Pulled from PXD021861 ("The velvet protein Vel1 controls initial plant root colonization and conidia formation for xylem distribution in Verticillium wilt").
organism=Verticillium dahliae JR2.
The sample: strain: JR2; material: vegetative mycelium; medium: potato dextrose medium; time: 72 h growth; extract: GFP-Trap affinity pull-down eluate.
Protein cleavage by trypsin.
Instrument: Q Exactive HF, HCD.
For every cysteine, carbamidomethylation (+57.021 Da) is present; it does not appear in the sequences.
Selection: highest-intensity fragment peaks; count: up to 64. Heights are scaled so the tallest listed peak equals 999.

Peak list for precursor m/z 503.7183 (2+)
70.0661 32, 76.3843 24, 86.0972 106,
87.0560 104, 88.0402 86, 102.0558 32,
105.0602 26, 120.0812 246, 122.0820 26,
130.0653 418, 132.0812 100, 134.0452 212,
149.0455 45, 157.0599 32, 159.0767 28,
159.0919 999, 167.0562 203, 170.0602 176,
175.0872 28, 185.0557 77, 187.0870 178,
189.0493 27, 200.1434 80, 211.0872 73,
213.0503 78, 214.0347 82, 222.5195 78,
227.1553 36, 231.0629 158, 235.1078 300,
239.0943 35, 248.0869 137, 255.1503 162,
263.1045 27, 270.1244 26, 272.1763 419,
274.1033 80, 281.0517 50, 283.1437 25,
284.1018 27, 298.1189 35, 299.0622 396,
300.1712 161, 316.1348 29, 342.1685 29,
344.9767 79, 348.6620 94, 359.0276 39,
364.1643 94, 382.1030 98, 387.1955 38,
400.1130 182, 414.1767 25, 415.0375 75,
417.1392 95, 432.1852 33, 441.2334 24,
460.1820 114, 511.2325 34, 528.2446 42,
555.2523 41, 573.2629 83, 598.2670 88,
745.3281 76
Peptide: WLSGEWND
Match confidence: 0.98
Chemical formula: C46H59N11O15
Mass error: +2.8 ppm
Share of listed intensity explained: 40%
Bond coverage: 5 of 7
Protein's organism: Verticillium dahliae
Stretches of unproven order: W1-L2, G4-E5
Matched peaks:
mz,ion
134.0452,y1
248.0869,y2
300.1712,b2
387.1955,b3
573.2629,b5
231.0629,y2-NH3
417.1392,y3-NH3
555.2523,b5-H2O
272.1763,a2
274.1033,int. SGE
460.1820,int. SGEW
86.0972,immonium L/I
87.0560,immonium N
88.0402,immonium D
102.0558,immonium E
159.0919,immonium W
Likely co-fragmented peptide: DFFSFCGK (2+), giving y3 364.1643, y4 511.2325, y5 598.2670, y6 745.3281